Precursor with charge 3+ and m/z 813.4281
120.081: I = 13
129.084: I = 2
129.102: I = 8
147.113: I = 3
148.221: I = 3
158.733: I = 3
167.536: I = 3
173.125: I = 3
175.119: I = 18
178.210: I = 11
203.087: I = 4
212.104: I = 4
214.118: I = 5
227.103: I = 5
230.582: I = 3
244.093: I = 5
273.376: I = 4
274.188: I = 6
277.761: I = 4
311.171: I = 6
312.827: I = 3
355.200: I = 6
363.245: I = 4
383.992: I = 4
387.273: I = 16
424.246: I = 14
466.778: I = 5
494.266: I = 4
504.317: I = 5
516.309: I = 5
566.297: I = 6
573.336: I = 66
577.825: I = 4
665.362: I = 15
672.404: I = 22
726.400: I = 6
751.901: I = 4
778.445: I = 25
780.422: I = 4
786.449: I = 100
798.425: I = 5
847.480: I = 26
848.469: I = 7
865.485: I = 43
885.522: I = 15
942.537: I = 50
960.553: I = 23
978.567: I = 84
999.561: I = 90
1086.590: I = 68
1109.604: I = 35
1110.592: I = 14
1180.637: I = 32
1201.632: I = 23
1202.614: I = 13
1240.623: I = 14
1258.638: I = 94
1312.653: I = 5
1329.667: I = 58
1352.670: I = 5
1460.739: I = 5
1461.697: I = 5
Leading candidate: KPEPNVLSLMAGDSGGVNVGELVR
Conf.: 99%
Also possible: none
Mods: none | Elemental formula: C104H176N30O35S | Monoisotopic mass: 2437.2635 Da | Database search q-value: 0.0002 | Measured neutral mass: 2437.262 Da | Stretches of unproven order: K1-E3, P4-N5
Peaks accounted for:
175.119: y1
274.188: y2
387.273: y3
516.309: y4
573.336: y5
672.404: y6
786.449: y7
885.522: y8
942.537: y9
999.561: y10
1086.590: y11
1201.632: y12
1258.638: y13
1329.667: y14
1460.739: y15
355.200: b3
566.297: b5
665.362: b6
778.445: b7
865.485: b8
978.567: b9
1109.604: b10
1180.637: b11
1352.670: b13
129.084: y2-NH3++
1240.623: y13-H2O
1312.653: y14-NH3
847.480: b8-H2O
960.553: b9-H2O
212.104: internal PN
214.118: internal NV
227.103: internal PE
244.093: internal AGD
311.171: internal PNV

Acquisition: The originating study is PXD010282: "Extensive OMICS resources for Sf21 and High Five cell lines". Species in the dataset: Spodoptera frugiperda and Trichoplusia ni. Recorded for this sample: strain: High Five; material: cells; extract: tryptic peptides, high pH reversed-phase prefractionated; method: MaxQuant Andromeda peak list, HCD FTMS. Digest: trypsin. These are deconvoluted peaks, so an ion of higher charge, the precursor included, can appear at its 1+ m/z.